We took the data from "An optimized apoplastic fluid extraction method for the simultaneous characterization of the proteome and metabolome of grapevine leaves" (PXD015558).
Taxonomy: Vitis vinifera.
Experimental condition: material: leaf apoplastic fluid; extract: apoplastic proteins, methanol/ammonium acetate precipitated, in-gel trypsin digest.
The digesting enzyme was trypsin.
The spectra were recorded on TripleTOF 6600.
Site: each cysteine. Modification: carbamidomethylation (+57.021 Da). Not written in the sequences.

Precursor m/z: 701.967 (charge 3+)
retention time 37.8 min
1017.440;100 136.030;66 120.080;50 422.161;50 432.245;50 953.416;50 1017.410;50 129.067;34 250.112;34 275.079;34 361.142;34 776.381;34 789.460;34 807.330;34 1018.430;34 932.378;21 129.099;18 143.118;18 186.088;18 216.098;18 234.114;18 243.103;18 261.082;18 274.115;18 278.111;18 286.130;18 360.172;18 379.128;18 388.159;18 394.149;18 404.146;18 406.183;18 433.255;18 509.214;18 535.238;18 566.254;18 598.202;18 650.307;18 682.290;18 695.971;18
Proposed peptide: GANYFLCNFPGHCQSGM(ox)K
Reliability: strong, 90%
Chemical formula: C90H130N26O27S3 | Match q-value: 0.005 | From protein: Phytocyanin domain-containing protein (VitviT2T_018583, A0ABY9CYG8) | Organism: Vitis vinifera | Precursor neutral mass: 2102.879 Da
Annotation:
immonium F: 120.080
y(9)-CH4SO: 953.416
y(9): 1017.410
b(2): 129.067
y(9) isotope: 1018.430
y(1)-H2O: 129.099
b(3): 243.103
b(4)-H2O: 388.159
b(4): 406.183
y(9)++: 509.214
b(5)-H2O: 535.238
y(5): 566.254
p-H2O+++: 695.971